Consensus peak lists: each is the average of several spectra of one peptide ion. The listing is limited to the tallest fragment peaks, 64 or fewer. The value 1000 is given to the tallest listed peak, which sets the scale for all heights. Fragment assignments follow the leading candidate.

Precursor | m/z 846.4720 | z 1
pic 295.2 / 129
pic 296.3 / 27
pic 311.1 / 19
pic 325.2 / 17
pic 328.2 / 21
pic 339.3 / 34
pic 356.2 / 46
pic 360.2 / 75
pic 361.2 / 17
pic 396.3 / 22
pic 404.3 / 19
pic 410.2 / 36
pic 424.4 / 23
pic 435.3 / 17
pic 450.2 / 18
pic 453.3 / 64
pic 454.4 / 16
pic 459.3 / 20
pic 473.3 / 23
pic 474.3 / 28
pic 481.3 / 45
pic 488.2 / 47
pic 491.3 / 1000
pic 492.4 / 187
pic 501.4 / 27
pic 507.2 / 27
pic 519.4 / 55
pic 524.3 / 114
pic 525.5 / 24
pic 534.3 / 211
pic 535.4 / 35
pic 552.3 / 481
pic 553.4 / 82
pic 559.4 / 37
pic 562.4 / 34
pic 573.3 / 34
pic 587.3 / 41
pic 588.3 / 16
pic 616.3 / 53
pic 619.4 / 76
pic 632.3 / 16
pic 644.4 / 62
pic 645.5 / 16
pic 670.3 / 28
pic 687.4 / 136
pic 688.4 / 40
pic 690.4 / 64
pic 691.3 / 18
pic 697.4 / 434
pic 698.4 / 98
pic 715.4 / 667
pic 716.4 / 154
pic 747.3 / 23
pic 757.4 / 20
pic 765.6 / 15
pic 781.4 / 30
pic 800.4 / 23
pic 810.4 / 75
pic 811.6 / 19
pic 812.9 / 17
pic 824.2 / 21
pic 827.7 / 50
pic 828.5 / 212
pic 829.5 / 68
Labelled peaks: 295.2: y2 +YL, 491.3: y4 +PV, 552.3: b7, 715.4: b8 +Y, 534.3: b7-H2O, 697.4: b8-H2O, 524.3: a7, 687.4: a8, 828.5: parent-H2O, 492.4: y4 M+1, 535.4: b7-H2O M+1, 553.4: b7 M+1, 698.4: b8-H2O M+1, 716.4: b8 M+1
Matches: {"VGAGAPVYL": 0.99}
Modified residues: none
Theoretical neutral mass: 845.4647 Da
Share of listed intensity explained: 70%
Backbone bonds with an ion: 3 of 8

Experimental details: The sample comes from Rattus norvegicus. The spectra were recorded with CID fragmentation. The fragment scans are low resolution (about ±0.5 m/z).